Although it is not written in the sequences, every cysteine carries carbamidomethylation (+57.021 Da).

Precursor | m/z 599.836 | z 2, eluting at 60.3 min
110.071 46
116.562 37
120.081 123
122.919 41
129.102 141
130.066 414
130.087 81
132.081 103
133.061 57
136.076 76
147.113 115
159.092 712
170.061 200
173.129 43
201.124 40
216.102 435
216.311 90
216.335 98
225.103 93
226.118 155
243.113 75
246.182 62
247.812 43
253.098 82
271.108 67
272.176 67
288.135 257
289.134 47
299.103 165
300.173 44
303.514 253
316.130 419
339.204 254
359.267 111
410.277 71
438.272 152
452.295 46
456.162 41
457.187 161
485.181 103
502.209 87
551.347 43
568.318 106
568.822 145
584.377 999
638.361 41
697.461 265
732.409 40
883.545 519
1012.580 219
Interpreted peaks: y1 = 147.113, y2 = 246.182, y3 = 359.267, y5 = 584.377, y6 = 697.461, y7 = 883.545, y8 = 1012.580, b2 = 316.130, b3 = 502.209, y1-H2O = 129.102, y1-NH3 = 130.087, a2 = 288.135, internal-PQ = 226.118, internal-WL-CO = 272.176, internal-WL = 300.173, internal-LPQ = 339.204, internal-PQLV = 438.272, imm(W) = 159.092
Ranking:
- WEWLPQLVK (near certain, 99%)
Calculated monoisotopic mass: 1197.6546 Da
Source protein: Gfo/Idh/MocA family oxidoreductase (KB449_25270, A0ABT6TN53)
Location: 131-139
Observed mass: 1197.657 Da
Stretches of unproven order: P5-Q6

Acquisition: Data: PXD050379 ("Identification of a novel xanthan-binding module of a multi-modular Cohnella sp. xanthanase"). Sample source (organism): Cohnella sp. Sample conditions: strain: 56 VKM B-36720; genome: JAZDQE000000000; material: culture supernatant (secretome); extract: in-gel tryptic digest. The enzyme used for digestion was trypsin. MS2 spectra: HCD, acquired on Q Exactive HF.